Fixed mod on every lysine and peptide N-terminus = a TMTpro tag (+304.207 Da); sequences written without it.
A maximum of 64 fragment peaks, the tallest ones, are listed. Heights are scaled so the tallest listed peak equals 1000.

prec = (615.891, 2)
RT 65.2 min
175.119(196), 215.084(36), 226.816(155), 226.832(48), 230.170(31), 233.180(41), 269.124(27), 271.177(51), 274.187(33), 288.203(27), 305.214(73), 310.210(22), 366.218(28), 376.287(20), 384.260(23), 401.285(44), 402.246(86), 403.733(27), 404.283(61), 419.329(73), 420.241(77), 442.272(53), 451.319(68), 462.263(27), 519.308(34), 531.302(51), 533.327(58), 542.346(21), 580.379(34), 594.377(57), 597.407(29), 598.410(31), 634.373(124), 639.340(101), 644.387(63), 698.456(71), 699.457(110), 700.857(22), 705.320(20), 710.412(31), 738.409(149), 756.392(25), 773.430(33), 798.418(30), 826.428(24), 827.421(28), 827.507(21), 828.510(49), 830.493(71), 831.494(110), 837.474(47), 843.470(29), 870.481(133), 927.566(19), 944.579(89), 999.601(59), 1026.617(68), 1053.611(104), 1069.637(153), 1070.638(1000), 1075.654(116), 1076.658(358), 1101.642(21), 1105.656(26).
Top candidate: VETPVLIR [confident]
Molecular formula: C50[13C]7H100N12[15N]2O15
Theoretical neutral mass: 1229.7668 Da
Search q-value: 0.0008
Protein match: Probable transcriptional regulatory protein zraR (Bd3360, Q6MI19)
Measured neutral mass: 1229.767 Da
Explained peaks: 175.12 (y1) | 634.37 (b3) | 305.21 (whole tag) | 830.49 (b5) | 698.46 (y6) | 404.28 (b1) | 533.33 (b2) | 271.18 (y2-17) | 401.29 (y3) | 580.38 (y5-17) | 597.41 (y5) | 288.20 (y2) | 384.26 (y3-17) | 376.29 (a1)

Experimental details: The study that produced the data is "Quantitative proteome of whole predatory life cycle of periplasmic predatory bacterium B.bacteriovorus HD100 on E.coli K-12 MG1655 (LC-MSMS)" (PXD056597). Source species: Bdellovibrio bacteriovorus HD100. Experimental condition: strain: HD100 and K-12 MG1655; material: cell pellet; genotype: wild type; medium: Ca/HEPES buffer. Digestion of the proteins employed trypsin. MS used: Orbitrap Fusion Lumos.